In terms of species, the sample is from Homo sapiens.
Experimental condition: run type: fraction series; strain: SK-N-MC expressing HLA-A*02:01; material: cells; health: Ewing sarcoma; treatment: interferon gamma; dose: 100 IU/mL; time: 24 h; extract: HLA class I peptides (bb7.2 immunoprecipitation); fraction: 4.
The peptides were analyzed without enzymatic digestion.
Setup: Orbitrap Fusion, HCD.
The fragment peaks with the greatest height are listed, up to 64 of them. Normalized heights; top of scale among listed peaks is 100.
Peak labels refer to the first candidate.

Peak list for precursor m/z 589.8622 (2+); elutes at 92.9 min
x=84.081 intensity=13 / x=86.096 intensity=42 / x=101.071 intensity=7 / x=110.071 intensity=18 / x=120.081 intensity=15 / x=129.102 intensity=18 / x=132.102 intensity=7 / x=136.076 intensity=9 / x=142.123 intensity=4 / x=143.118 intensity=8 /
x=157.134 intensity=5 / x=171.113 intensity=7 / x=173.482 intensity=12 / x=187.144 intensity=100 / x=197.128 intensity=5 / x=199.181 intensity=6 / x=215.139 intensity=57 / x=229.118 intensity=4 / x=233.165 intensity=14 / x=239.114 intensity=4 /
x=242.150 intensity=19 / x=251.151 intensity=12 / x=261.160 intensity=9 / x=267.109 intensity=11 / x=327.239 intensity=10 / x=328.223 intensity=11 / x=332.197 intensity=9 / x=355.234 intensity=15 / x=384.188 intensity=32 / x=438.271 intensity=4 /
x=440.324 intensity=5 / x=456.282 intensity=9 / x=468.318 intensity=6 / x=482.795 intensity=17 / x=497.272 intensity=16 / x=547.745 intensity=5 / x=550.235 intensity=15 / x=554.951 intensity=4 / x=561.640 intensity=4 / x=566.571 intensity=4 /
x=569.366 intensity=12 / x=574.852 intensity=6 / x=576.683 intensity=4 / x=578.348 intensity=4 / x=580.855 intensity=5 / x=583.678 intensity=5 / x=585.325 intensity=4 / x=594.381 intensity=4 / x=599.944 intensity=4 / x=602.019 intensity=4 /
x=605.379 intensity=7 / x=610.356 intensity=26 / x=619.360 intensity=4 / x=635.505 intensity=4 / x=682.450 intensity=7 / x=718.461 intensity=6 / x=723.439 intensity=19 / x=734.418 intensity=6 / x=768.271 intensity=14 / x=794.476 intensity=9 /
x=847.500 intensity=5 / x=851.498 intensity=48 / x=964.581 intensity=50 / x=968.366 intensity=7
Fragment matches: 384.188 -> y3, 497.272 -> y4, 610.356 -> y5, 723.439 -> y6, 794.476 -> y7, 851.498 -> y8, 964.581 -> y9, 482.795 -> y9^2+, 215.139 -> b2, 328.223 -> b3, 456.282 -> b5, 569.366 -> b6, 682.450 -> b7, 229.118 -> y2-H2O, 197.128 -> b2-H2O, 438.271 -> b5-H2O, 187.144 -> a2, 580.855 -> precursor-H2O^2+, 143.118 -> LG-CO internal, 171.113 -> LG internal, 239.114 -> HE-CO internal, 242.150 -> LGA internal, 251.151 -> IH internal, 267.109 -> HE internal, 355.234 -> LLGA internal, 86.096 -> L/I immonium, 110.071 -> H immonium
Match: TLLGAIIIHEV, probability 99%
PTMs: none | Calculated mass: 1177.7071 Da | Explained intensity: 68% | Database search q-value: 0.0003 | From protein: Multiple PDZ domain protein (MPDZ, O75970) | Organism: Homo sapiens | Observed mass: 1177.710 Da